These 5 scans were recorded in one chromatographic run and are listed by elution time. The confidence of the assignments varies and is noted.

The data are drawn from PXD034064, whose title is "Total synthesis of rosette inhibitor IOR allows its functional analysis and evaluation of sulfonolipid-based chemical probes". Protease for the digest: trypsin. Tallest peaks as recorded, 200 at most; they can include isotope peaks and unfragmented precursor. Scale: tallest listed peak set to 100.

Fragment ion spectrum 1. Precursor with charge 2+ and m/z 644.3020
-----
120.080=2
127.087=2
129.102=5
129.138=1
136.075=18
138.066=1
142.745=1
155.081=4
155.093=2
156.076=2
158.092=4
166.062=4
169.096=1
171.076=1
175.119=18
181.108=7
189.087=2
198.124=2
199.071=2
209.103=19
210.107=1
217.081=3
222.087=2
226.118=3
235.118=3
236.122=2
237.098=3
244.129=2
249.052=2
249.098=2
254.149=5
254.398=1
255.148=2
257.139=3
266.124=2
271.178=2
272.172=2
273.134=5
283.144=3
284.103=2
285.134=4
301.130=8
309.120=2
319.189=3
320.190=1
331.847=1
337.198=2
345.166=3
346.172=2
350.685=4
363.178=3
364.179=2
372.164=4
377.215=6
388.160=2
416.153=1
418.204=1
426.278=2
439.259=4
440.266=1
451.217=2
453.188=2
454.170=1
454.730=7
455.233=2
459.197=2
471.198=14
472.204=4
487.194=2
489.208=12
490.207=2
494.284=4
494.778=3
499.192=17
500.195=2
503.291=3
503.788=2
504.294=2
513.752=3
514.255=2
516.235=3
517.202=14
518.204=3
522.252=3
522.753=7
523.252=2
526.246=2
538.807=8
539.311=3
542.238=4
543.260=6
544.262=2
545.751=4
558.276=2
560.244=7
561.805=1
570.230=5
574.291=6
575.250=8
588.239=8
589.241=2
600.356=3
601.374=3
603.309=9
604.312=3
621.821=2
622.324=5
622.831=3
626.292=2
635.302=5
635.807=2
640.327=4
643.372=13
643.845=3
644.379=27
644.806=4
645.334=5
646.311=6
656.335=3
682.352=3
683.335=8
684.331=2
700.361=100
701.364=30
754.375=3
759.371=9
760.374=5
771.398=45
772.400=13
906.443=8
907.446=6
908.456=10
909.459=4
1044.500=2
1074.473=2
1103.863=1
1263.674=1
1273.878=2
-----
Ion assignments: 136.075: immonium Y, 158.092: y(1)-NH3, 169.096: internal AP, 175.119: y(1), 181.108: internal HA-CO, 189.087: a(2), 199.071: b(2)-H2O, 209.103: internal HA, 210.107: internal HA iso1, 217.081: b(2), 273.134: internal YH-CO, 301.130: internal YH, 350.685: y(6)++, 372.164: internal YHA, 377.215: y(3), 388.160: internal SYH, 454.730: y(8)++, 455.233: y(8)++ iso1, 459.197: internal SYHA, 489.208: a(4), 490.207: a(4) iso1, 499.192: b(4)-H2O, 500.195: b(4)-H2O iso1, 517.202: b(4), 518.204: b(4) iso1, 526.246: internal PPETT, 560.244: a(5), 570.230: b(5)-H2O, 588.239: b(5), 589.241: b(5) iso1, 603.309: y(5), 604.312: y(5) iso1, 682.352: y(6)-H2O, 683.335: y(6)-NH3, 700.361: y(6), 701.364: y(6) iso1, 754.375: y(7)-NH3, 771.398: y(7), 772.400: y(7) iso1, 908.456: y(8), 909.459: y(8) iso1
Top candidate: ESYHAPPETTR
Confidence: 98%
Alternative assignments: nothing close
Bonds covered: 7 of 10

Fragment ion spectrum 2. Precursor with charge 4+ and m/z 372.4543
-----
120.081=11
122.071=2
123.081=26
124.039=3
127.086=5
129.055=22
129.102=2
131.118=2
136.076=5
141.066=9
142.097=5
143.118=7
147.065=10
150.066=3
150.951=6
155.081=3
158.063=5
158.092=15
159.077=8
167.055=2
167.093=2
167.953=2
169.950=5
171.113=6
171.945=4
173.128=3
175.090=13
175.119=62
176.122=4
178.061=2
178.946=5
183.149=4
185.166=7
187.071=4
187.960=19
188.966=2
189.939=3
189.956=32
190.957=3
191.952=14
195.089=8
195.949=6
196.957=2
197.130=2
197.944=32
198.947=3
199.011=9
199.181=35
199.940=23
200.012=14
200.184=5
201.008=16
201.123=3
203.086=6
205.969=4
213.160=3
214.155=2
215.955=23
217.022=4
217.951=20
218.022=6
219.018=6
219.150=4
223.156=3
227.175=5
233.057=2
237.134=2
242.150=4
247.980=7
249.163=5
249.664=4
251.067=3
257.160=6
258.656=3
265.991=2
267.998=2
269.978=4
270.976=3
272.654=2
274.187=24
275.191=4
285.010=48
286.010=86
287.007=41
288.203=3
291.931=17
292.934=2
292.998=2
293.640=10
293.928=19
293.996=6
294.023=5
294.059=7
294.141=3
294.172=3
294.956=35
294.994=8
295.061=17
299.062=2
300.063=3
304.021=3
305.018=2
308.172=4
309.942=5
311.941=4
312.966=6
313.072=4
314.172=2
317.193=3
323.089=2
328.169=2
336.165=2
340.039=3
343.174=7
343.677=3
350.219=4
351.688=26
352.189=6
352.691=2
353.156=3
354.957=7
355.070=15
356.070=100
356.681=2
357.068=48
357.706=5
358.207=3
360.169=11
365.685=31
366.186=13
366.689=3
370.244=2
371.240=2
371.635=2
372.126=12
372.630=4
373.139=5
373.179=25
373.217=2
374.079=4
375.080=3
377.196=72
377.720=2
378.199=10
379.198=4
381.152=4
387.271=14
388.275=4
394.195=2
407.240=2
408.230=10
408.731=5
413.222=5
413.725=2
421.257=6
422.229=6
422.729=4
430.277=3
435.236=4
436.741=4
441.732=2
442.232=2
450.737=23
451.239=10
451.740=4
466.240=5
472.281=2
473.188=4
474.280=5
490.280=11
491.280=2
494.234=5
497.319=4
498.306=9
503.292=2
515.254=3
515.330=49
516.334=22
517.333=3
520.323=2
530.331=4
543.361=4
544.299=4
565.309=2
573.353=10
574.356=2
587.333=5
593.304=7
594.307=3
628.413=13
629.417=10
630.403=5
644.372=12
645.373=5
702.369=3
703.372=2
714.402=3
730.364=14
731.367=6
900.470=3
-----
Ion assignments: 158.092: y(1)-NH3, 159.077: a(2), 175.119: y(1), 176.122: y(1) iso1, 187.071: b(2), 237.134: y(4)-NH3++, 257.160: y(2)-NH3, 274.187: y(2), 275.191: y(2) iso1, 294.172: y(5)++, 308.172: internal GHI, 350.219: internal HIV, 353.156: a(4), 356.681: b(7)-H2O++, 360.169: y(3)-NH3, 365.685: b(7)++, 366.186: b(7)++ iso1, 366.689: b(7)++ iso2, 377.196: y(3), 378.199: y(3) iso1, 381.152: b(4), 407.240: internal GHIV, 413.222: b(8)-H2O++, 413.725: b(8)-H2O++ iso1, 422.229: b(8)++, 422.729: b(8)++ iso1, 441.732: b(9)-H2O++, 442.232: b(9)-H2O++ iso1, 450.737: b(9)++, 451.239: b(9)++ iso1, 451.740: b(9)++ iso2, 466.240: a(5), 490.280: y(4), 491.280: y(4) iso1, 494.234: b(5), 565.309: a(6), 587.333: y(5), 593.304: b(6), 594.307: b(6) iso1, 702.369: a(7), 703.372: a(7) iso1, 730.364: b(7), 731.367: b(7) iso1, 900.470: b(9)
Top candidate: GEGHIVHLGPLCVR
Confidence: 90%
Alternative assignments: nothing close

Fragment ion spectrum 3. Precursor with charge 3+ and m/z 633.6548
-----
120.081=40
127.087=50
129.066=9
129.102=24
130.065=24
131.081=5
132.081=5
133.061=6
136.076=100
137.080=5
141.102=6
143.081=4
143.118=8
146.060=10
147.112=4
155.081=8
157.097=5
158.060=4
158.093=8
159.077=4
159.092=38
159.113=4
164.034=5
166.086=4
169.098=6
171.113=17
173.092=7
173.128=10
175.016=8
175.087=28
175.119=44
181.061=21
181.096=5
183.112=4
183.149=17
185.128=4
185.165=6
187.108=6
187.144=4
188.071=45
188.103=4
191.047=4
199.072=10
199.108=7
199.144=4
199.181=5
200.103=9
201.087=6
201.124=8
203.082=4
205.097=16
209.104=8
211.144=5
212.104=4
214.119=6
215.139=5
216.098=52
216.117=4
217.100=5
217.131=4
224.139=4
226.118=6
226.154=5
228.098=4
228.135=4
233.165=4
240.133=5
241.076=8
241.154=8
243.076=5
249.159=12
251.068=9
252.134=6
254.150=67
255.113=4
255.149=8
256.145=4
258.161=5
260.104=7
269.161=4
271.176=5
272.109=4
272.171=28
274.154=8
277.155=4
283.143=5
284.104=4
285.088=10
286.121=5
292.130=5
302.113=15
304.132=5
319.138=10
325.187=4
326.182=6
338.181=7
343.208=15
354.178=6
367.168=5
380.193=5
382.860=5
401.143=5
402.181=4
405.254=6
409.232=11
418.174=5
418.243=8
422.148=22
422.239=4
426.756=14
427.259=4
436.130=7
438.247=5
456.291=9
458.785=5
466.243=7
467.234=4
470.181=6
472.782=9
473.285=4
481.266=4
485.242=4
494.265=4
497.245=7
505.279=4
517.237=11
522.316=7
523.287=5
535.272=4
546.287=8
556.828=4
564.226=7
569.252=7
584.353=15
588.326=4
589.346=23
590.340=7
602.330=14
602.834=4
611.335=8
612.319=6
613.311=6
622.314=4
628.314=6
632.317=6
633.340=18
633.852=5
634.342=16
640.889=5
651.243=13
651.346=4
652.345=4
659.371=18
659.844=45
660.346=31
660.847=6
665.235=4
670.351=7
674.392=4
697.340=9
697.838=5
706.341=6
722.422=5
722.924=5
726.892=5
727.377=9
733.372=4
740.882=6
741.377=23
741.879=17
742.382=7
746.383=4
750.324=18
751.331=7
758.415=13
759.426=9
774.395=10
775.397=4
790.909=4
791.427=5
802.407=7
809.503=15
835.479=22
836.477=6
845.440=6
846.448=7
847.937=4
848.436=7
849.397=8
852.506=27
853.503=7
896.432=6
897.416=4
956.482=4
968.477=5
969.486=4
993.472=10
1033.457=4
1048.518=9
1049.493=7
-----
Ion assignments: -
Top candidate: unassigned

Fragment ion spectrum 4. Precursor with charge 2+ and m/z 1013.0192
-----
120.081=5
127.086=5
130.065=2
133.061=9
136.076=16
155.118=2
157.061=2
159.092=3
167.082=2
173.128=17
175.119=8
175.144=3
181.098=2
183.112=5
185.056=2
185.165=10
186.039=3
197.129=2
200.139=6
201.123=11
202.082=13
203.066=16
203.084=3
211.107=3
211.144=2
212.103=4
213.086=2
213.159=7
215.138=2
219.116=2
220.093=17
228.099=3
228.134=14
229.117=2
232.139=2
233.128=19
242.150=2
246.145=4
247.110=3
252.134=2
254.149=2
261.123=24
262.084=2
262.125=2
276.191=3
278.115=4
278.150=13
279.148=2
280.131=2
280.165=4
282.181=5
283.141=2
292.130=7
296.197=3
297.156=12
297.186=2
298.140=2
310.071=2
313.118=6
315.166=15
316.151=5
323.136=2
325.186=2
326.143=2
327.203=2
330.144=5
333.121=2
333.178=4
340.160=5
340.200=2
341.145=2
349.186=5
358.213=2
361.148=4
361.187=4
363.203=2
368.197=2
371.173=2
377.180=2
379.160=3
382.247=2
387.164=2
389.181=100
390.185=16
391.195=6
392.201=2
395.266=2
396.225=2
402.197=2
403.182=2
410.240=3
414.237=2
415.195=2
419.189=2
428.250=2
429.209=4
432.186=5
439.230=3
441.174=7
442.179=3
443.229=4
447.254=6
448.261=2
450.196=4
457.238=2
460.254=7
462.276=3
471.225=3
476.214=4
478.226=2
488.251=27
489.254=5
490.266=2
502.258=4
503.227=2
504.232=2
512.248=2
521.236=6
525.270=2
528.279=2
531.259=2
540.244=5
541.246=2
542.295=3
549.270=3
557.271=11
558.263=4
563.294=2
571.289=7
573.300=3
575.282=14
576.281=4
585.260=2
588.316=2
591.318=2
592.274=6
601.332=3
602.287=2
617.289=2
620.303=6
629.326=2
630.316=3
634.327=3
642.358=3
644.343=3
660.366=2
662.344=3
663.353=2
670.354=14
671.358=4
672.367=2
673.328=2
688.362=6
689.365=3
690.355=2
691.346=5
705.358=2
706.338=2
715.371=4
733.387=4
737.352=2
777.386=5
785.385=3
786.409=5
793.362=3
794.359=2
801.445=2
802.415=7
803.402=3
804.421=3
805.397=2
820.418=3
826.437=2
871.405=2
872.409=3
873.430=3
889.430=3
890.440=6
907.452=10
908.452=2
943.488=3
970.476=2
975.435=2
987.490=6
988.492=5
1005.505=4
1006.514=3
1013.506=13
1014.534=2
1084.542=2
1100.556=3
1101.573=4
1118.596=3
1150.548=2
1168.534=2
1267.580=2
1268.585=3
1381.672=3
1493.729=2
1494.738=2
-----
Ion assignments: -
Top candidate: no reliable match

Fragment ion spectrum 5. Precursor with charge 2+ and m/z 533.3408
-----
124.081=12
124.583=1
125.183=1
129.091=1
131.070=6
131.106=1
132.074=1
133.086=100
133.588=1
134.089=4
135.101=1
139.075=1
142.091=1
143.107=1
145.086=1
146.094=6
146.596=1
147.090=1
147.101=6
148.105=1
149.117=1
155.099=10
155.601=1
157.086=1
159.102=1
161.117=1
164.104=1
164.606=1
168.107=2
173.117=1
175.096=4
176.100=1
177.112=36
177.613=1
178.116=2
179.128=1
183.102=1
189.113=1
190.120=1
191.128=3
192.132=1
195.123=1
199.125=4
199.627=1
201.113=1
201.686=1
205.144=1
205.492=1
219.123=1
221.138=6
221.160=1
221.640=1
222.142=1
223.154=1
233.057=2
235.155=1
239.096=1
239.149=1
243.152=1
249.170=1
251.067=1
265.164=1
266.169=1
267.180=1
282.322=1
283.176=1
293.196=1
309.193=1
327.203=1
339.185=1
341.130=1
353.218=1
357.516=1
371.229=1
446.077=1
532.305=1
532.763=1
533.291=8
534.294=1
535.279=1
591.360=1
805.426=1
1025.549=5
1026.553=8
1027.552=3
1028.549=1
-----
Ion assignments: -
Top candidate: none found